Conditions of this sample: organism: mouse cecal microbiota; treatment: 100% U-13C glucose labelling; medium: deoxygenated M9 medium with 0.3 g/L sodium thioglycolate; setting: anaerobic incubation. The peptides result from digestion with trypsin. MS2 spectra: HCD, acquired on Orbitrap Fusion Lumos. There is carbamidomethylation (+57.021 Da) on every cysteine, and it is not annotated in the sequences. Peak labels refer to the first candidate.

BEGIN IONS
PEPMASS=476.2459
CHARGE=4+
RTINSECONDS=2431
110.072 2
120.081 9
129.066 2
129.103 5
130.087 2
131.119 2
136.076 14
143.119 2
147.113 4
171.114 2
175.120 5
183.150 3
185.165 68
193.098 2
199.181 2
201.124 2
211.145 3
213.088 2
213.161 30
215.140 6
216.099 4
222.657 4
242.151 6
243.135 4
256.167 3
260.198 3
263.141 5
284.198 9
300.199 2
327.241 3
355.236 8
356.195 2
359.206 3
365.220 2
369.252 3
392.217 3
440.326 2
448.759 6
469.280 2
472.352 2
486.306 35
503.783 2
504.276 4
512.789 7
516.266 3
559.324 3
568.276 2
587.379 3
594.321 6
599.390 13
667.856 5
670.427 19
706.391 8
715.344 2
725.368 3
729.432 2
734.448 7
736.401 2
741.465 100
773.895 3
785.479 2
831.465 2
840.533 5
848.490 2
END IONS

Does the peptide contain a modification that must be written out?
No modifications to list.

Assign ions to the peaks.
  110.07 imm H
  120.08 imm F
  136.08 imm Y
  175.12 y1
  222.66 y3++
  242.15 b2
  356.20 b3
  392.22 y6++
  448.76 y7++
  503.78 y8-H2O++
  504.28 y8-NH3++
  512.79 y8++
  516.27 y12+++
  568.28 b5
  594.32 y9++
  667.86 y10++
  715.34 b6
  725.37 y11++
  773.90 y12++

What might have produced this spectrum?
IQNPDFYQISHDLRR (confidence 99%)
Probable second peptide in the scan: TNFDVILK [z=2] - y1 147.11, b2 216.10, y2 260.20, y4 472.35, y5 587.38, y6 734.45, y7 848.49